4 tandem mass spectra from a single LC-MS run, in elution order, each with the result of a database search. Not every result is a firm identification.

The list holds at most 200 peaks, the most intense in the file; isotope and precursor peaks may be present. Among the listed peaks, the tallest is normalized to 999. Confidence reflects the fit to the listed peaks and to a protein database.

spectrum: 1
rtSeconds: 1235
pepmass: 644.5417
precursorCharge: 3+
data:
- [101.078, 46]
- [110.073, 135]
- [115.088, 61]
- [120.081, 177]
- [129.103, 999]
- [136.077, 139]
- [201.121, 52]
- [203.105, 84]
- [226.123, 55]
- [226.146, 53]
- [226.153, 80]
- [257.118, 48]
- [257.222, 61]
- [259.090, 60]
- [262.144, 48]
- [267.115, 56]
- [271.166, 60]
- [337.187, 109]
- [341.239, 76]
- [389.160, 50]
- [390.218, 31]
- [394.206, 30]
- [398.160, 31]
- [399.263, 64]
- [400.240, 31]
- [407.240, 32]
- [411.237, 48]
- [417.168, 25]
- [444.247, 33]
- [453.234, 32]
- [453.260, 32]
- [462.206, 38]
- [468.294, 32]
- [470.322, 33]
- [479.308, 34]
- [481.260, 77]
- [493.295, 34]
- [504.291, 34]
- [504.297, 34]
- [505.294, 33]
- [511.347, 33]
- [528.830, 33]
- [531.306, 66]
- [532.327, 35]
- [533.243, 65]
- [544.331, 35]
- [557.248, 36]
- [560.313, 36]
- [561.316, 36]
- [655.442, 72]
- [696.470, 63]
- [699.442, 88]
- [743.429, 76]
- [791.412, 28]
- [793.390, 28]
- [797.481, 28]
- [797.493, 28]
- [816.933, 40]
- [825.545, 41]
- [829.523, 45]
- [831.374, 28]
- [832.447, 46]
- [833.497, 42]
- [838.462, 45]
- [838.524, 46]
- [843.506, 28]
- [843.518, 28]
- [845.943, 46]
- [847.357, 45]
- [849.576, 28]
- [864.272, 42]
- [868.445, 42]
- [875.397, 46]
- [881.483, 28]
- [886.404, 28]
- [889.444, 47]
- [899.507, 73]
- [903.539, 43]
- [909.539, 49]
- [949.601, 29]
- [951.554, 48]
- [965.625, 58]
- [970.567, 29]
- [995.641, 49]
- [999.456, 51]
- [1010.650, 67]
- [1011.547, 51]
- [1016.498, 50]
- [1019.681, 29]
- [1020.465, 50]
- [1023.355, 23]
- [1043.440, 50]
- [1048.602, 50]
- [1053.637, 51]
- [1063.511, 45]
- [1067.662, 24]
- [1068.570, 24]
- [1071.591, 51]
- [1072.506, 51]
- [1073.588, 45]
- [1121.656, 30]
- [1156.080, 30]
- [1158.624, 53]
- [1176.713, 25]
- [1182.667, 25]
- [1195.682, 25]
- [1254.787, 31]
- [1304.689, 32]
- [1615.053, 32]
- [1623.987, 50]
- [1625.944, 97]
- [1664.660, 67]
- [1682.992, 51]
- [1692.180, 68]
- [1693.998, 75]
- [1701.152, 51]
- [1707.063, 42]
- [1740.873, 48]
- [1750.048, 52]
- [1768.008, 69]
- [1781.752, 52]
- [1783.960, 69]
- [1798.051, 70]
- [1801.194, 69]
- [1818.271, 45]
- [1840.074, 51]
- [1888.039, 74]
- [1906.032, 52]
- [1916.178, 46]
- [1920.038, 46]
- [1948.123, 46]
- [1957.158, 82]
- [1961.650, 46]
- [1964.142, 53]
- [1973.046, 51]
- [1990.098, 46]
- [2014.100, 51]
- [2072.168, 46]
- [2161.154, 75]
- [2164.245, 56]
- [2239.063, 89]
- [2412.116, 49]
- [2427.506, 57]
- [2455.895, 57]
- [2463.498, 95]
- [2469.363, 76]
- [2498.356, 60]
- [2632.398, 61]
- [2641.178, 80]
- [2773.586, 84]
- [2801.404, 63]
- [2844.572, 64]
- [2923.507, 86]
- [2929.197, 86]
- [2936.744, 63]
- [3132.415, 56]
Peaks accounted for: nothing assigned
Candidate: no peptide assigned

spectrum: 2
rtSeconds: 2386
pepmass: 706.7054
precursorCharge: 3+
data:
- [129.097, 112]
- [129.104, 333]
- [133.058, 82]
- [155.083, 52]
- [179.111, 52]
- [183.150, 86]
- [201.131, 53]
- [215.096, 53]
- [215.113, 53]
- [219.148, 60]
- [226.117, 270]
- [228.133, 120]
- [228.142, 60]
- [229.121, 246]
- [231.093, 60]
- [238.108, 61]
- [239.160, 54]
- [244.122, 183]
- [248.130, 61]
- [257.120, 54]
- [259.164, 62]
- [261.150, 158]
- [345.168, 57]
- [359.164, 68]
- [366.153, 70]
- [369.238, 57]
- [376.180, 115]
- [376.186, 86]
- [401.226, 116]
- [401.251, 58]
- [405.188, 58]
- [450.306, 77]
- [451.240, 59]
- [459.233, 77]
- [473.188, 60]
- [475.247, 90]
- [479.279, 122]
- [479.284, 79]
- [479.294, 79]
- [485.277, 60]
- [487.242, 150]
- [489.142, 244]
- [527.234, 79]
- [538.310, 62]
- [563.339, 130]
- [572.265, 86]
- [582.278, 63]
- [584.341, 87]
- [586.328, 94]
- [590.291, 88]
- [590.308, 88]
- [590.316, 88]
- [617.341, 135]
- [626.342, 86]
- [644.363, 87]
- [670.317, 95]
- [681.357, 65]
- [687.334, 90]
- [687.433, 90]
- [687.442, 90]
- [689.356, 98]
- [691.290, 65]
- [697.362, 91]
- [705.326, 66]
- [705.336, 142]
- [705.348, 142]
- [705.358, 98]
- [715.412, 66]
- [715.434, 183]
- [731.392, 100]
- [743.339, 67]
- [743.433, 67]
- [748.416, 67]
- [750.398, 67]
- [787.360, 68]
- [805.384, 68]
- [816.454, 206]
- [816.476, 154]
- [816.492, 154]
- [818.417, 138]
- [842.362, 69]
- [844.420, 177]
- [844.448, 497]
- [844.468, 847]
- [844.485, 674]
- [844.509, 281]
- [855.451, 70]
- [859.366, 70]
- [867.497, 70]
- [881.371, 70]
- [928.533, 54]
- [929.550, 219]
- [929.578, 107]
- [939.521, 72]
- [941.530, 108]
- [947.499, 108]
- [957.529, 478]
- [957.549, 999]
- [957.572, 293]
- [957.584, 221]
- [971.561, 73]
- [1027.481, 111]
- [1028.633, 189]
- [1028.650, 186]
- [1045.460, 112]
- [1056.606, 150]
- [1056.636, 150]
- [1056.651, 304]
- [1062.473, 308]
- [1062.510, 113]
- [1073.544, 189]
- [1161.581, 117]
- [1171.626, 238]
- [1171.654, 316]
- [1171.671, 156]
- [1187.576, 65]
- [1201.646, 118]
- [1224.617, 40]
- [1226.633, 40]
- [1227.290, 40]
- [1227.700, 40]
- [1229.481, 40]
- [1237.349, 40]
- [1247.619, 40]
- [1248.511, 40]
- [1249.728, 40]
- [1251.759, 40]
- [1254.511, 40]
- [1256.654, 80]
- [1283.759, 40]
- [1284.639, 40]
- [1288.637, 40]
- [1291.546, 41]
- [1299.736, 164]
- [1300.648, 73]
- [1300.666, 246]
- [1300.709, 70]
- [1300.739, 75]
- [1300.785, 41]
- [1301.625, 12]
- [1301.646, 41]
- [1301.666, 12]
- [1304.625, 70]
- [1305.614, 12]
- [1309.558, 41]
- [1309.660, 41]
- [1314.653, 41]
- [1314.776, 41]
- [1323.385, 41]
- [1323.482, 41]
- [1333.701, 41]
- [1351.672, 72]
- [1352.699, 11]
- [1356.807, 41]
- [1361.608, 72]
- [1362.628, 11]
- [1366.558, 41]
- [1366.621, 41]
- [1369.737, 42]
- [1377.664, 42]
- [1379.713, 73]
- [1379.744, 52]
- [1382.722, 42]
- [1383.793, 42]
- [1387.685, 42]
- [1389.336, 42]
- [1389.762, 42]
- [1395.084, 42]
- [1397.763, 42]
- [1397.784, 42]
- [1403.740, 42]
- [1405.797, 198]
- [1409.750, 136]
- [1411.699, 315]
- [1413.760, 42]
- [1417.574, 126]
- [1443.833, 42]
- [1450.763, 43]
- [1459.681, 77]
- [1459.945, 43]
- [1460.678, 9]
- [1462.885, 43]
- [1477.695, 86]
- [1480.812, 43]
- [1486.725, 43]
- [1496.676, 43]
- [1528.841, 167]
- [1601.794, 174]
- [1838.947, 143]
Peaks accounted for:
376.180 y3 +DKN
590.316 y5 +LT
818.417 y7 +LD
1062.510 y9 +DE
1161.581 y10 +V
228.133 b2 +LN
715.434 b6
844.468 b7 +E
957.549 b8 +L
479.279 b8^2+
1056.606 b9 +V
1171.654 b10 +D
586.328 b10^2+
1300.709 b11 +E
1413.760 b12 +L
687.334 y6-H2O
1045.460 y9-NH3
1256.654 y11-H2O
687.433 a6
816.476 a7
1028.633 a9
473.188 internal DELD
Candidate: LNIRFAELVDELDLTDKN
Confidence: 99%
Next best: n/a
Monoisotopic mass: 2117.1004 Da

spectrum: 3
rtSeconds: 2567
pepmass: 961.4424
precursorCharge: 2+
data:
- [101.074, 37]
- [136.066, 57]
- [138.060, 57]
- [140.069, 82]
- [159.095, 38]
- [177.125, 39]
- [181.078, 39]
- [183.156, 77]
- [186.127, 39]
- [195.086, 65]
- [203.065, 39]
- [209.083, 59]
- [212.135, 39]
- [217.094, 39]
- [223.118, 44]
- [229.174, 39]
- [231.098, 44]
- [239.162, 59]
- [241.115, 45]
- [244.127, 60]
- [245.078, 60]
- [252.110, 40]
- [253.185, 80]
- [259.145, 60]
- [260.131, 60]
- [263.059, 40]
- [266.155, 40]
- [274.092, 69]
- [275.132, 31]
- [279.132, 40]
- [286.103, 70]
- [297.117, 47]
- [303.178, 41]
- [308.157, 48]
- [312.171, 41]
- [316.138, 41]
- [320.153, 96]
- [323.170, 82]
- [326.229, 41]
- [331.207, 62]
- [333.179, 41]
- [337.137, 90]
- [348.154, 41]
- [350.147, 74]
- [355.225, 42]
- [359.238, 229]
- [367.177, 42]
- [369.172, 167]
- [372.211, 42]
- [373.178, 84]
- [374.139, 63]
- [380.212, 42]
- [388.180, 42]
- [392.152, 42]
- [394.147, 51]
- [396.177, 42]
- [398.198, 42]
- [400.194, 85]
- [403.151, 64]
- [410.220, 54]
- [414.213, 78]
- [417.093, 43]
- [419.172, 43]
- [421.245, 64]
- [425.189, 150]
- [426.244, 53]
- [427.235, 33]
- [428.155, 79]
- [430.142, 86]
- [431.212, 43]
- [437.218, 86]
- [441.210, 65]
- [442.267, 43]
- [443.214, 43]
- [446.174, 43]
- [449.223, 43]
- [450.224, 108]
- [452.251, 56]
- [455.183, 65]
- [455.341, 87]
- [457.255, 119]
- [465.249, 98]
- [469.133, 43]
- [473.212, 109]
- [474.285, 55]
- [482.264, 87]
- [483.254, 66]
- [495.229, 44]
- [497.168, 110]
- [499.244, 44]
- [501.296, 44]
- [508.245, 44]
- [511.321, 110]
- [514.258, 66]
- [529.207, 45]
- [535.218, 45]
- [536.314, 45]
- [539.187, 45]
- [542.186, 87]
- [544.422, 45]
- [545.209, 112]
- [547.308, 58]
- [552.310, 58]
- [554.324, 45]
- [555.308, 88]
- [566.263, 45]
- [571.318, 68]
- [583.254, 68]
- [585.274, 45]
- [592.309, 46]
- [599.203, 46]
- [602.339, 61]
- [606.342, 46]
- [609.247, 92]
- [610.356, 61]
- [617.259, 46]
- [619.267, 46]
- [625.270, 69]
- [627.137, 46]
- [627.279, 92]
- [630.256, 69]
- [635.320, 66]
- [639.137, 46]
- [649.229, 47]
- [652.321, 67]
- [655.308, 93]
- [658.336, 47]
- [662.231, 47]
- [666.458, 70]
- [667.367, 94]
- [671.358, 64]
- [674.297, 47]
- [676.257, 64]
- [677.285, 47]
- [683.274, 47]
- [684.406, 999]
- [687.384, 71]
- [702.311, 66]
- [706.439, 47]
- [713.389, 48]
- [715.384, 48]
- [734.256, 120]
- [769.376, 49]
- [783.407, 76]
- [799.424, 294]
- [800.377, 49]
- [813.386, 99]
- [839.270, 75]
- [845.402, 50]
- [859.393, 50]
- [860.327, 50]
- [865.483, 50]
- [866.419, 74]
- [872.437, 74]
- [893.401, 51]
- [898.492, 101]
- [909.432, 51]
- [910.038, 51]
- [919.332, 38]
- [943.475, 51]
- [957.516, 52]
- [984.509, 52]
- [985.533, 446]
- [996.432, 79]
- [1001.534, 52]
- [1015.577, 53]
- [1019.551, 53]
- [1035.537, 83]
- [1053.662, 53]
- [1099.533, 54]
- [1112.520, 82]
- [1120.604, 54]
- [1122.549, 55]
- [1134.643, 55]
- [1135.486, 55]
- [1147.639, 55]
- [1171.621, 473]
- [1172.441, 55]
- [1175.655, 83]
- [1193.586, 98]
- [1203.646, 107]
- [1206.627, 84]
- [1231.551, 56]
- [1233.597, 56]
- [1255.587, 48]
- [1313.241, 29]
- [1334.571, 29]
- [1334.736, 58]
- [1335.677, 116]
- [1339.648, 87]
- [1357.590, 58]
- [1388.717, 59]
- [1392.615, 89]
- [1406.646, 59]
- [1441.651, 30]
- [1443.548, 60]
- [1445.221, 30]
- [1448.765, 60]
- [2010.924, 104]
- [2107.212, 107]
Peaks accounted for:
359.238 y3 +RAL
684.406 y6 +PLD
799.424 y7 +D
898.492 y8 +V
985.533 y9 +S
1171.621 y10 +W
667.367 y6-NH3
734.256 b6-NH3
919.332 b7-H2O
Candidate: GWDDNYWSVDPLDRAL
Confidence: 90%
Next best: n/a
Monoisotopic mass: 1920.8642 Da

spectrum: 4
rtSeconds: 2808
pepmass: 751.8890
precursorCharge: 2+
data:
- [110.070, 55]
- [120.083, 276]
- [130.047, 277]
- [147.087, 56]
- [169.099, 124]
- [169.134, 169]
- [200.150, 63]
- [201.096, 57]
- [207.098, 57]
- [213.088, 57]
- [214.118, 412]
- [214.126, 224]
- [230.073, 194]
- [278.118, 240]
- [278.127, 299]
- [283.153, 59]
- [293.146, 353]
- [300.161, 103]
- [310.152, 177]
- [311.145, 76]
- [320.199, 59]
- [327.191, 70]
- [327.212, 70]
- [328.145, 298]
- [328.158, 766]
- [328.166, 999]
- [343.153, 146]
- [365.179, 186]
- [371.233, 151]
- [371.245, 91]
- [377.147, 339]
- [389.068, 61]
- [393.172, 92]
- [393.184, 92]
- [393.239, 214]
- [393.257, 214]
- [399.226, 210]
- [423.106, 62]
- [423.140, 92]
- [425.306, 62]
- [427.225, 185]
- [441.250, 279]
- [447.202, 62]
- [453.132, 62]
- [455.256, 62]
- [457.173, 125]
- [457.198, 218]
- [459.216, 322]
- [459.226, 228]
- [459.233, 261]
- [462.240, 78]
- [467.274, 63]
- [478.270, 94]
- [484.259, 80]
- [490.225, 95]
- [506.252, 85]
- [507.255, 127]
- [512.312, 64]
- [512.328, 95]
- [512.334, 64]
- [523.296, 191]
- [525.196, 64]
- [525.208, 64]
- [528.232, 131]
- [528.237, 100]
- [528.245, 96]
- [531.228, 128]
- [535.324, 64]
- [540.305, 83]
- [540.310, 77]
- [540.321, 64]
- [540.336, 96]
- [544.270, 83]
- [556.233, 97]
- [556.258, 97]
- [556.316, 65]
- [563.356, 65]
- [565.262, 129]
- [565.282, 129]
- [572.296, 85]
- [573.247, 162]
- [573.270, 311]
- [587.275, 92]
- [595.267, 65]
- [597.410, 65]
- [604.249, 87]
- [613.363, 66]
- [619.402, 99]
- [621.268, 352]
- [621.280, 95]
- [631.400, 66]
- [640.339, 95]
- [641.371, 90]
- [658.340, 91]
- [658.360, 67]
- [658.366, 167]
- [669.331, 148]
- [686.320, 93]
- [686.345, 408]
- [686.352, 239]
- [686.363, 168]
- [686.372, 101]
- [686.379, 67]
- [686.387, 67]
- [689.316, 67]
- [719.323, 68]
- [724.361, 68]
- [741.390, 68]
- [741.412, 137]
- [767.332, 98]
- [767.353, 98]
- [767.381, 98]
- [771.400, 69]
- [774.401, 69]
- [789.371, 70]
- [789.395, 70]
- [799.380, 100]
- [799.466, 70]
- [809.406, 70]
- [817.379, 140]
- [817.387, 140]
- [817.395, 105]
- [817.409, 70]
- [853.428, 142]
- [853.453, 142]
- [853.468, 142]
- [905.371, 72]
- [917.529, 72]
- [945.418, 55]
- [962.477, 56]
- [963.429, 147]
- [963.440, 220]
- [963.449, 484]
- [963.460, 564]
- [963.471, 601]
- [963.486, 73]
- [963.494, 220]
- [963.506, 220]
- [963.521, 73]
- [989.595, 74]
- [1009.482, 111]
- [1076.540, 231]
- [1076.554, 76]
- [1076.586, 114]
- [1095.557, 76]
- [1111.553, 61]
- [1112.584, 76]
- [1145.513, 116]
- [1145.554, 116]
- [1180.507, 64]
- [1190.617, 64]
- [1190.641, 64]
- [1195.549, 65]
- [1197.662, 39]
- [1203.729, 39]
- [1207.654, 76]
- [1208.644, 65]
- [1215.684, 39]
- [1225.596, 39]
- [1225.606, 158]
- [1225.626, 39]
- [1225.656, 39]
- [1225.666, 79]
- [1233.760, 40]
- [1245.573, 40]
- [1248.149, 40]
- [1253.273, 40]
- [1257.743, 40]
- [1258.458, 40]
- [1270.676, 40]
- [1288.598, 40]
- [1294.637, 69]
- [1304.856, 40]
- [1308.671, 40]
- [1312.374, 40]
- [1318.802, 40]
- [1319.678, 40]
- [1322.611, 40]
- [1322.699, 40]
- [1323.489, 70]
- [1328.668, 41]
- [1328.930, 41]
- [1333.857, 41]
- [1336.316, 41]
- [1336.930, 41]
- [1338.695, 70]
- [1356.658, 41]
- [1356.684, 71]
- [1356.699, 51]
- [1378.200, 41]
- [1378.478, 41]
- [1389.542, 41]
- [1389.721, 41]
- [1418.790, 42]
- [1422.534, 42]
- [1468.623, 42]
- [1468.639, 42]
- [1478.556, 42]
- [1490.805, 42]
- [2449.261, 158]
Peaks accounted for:
278.118 y2 +MQ
767.332 y6
963.460 y8 +PV
1076.540 y9 +L
214.118 b2 +VN
328.158 b3 +N
427.225 b4 +V
540.310 b5 +L
1112.584 b10
1225.666 b11 +L
1356.699 b12 +M
130.047 y1-NH3
310.152 b3-H2O
523.296 b5-NH3
1095.557 b10-NH3
1207.654 b11-H2O
1338.695 b12-H2O
300.161 a3
1197.662 a11
120.083 imm F
Candidate: VNNVLPVFDNLMQ
Confidence: 99%
Next best: n/a
Monoisotopic mass: 1501.7599 Da

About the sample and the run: The sample was obtained from Homo sapiens. The sample: run type: fraction series; strain: IHW09063; material: HLA-homozygous B lymphoblastoid cells; medium: RPMI with 15% fetal bovine serum and sodium pyruvate; extract: HLA-DQ-bound peptides (SPVL3 antibody affinity eluate); fraction: RP-HPLC fraction 26. Undigested sample; no protease applied. The mass spectrometer was TripleTOF 5600.